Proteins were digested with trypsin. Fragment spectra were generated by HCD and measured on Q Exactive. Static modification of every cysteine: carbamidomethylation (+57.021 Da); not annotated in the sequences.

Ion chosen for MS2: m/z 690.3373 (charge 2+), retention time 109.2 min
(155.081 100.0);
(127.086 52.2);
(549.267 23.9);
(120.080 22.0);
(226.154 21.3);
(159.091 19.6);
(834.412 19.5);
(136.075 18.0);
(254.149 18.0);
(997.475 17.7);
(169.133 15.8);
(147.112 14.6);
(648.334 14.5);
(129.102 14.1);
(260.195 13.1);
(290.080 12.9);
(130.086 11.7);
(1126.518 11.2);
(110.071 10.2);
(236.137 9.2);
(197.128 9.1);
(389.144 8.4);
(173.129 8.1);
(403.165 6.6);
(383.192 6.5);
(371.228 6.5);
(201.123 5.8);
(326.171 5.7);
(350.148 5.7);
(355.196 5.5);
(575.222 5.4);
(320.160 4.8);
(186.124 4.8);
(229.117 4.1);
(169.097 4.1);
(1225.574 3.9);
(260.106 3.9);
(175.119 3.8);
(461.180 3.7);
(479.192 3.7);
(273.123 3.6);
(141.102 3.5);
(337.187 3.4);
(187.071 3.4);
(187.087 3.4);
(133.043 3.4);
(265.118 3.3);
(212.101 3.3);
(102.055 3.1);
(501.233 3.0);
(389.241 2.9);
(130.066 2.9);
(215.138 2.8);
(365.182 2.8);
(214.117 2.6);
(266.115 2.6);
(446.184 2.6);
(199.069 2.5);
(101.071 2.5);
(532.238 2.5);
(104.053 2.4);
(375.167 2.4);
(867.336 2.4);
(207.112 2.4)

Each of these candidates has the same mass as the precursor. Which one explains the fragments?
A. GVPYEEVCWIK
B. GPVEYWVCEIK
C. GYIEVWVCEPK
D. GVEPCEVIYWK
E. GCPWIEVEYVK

Option: B; peptide: GPVEYWVCEIK. The number of matched b and y ions is 5 for A, 12 for B, 1 for C, 3 for D and 1 for E.

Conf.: confident, 99%
Peak labels: 102.055 immonium E; 127.086 a2; 129.102 y1-18; 130.086 y1-17; 133.043 immonium C(cam); 136.075 immonium Y; 147.112 y1; 155.081 b2; 159.091 immonium W; 169.133 internal PV-28; 197.128 internal PV; 201.123 internal VE-28; 226.154 a3; 229.117 internal VE; 236.137 b3-18; 254.149 b3; 260.106 internal VC; 260.195 y2; 290.080 internal CE; 326.171 internal PVE; 350.148 internal YW; 355.196 a4; 365.182 b4-18; 371.228 y3-18; 383.192 b4; 389.144 internal VCE; 389.241 y3; 403.165 internal CEI; 446.184 internal WVC; 461.180 internal EYW-18; 479.192 internal EYW; 532.238 y4-17; 549.267 y4; 575.222 internal WVCE; 648.334 y5; 834.412 y6; 997.475 y7; 1126.518 y8; 1225.574 y9